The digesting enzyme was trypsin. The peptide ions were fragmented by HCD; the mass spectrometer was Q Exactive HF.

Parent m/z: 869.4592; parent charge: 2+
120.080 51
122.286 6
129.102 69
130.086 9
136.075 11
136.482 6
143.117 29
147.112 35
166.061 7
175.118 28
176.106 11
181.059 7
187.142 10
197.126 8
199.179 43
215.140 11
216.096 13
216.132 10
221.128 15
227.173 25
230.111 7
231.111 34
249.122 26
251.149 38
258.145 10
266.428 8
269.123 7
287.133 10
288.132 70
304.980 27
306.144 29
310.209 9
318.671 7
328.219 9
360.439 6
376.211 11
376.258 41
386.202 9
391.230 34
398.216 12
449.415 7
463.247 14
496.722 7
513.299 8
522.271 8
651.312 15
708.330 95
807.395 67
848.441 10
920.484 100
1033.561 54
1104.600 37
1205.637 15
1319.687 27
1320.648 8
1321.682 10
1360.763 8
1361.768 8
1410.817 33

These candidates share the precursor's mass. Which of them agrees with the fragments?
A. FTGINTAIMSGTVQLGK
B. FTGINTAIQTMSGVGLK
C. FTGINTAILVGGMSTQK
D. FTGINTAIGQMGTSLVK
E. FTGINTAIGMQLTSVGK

The answer is C, FTGINTAILVGGMSTQK.

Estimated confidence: confident, 99%
Ion assignments:
  120.080 immonium F
  129.102 y1-H2O
  130.086 y1-NH3
  147.112 y1
  199.179 internal-IL-CO
  216.096 internal-NT
  221.128 a2
  227.173 internal-IL
  230.111 internal-TQ
  231.111 b2-H2O
  249.122 b2
  258.145 y2-NH3
  269.123 internal-NTA-H2O
  287.133 internal-NTA
  288.132 b3-H2O
  306.144 b3
  376.211 y3
  386.202 internal-TGIN
  463.247 y4
  651.312 y6
  708.330 y7
  807.395 y8
  920.484 y9
  1033.561 y10
  1104.600 y11
  1205.637 y12
  1319.687 y13